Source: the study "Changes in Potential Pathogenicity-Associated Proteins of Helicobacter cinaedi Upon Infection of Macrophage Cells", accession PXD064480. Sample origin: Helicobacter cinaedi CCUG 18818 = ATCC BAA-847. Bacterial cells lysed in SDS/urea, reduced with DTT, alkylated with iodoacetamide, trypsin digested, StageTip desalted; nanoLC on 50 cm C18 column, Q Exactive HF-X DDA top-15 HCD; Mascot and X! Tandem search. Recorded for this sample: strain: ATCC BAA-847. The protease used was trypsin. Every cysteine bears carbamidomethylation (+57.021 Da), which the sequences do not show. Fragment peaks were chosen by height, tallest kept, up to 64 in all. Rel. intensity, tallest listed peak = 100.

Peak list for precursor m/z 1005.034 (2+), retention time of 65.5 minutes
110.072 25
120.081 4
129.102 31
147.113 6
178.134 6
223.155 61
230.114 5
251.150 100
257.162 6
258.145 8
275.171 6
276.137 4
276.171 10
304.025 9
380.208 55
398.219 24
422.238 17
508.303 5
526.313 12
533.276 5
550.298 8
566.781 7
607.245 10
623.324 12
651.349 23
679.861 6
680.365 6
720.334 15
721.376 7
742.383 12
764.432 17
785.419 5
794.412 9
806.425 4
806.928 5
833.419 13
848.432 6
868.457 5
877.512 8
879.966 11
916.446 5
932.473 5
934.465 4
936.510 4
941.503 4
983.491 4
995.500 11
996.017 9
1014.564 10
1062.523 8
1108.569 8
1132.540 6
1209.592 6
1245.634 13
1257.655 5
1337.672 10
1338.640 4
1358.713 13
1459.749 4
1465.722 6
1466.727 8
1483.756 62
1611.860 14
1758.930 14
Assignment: HLFKPENEHIITQFQK, confident
Modifications: none; Formula: C93H141N25O25; Bonds covered: 13 of 15; From protein: Pyruvate flavodoxin oxidoreductase subunit beta (porB, A0AAI8ML96); Residues: 282-297; Organism: Helicobacter cinaedi; Neutral mass: 2008.053 Da
Marked peaks: 147.113 [y1]; 275.171 [y2]; 422.238 [y3]; 550.298 [y4]; 651.349 [y5]; 764.432 [y6]; 877.512 [y7]; 1014.564 [y8]; 1257.655 [y10]; 1483.756 [y12]; 742.383 [y12++]; 1611.860 [y13]; 806.425 [y13++]; 1758.930 [y14]; 879.966 [y14++]; 936.510 [y15++]; 251.150 [b2]; 398.219 [b3]; 526.313 [b4]; 995.500 [b8]; 1132.540 [b9]; 566.781 [b9++]; 1245.634 [b10]; 623.324 [b10++]; 1358.713 [b11]; 679.861 [b11++]; 1459.749 [b12]; 794.412 [b13++]; 129.102 [y1-H2O]; 257.162 [y2-H2O]; 258.145 [y2-NH3]; 533.276 [y4-NH3]; 1465.722 [y12-H2O]; 1466.727 [y12-NH3]; 380.208 [b3-H2O]; 508.303 [b4-H2O]; 848.432 [b7-H2O]; 721.376 [b12-H2O++]; 785.419 [b13-H2O++]; 223.155 [a2]; 996.017 [p-H2O++]; 230.114 [int(TQ)]; 276.137 [int(QF)]; 276.171 [int(FK)]; 607.245 [int(PENEH)]; 720.334 [int(PENEHI)]; 110.072 [imm H]; 120.081 [imm F]; 680.365 [b11++ isotope]; 806.928 [y13++ isotope]